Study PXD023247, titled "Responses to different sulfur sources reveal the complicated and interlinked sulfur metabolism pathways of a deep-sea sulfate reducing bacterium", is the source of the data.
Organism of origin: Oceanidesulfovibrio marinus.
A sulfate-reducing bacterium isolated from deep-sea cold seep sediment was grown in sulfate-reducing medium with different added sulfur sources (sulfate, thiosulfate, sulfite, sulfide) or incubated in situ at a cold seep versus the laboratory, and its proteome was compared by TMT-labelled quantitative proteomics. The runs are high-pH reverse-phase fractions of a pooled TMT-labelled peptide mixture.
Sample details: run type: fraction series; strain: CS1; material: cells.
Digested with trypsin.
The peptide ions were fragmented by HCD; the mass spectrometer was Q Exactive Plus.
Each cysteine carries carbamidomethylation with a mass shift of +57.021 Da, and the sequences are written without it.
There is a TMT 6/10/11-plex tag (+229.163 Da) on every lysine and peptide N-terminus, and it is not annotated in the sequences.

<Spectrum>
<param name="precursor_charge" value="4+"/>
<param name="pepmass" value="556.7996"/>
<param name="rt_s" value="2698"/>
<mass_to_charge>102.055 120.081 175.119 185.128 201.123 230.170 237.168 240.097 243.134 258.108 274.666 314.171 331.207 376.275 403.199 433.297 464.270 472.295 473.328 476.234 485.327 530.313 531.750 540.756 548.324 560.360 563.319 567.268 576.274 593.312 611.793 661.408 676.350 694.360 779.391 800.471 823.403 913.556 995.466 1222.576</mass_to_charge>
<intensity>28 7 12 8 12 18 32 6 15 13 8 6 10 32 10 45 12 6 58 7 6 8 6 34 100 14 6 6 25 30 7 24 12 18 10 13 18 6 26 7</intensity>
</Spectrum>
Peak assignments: 102.055 is Imm-E; 120.081 is Imm-F; 185.128 is internal AL; 230.170 is whole tag; 240.097 is internal EQ-H2O; 243.134 is internal LE; 258.108 is internal EQ; 274.666 is y3^2+; 314.171 is internal ALE; 331.207 is y4^2+; 376.275 is y1; 433.297 is y2; 464.270 is b2; 530.313 is y3-H2O; 548.324 is y3; 593.312 is b3; 661.408 is y4; 676.350 is b4-H2O; 694.360 is b4; 823.403 is b5; 1222.576 is b9
First choice: SFETEQEAALEVLN[Deamidated]GK
Estimated probability: 0.99
Could also be: -
Formula: C92[13C]8H160N20[15N]2O34
Calculated mass: 2223.1676 Da
Bonds covered: 9 of 15
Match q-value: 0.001
Protein match: Amino acid ABC transporter substrate-binding protein (DQK91_19230, A0A6P1ZBH2)
Observed mass: 2223.169 Da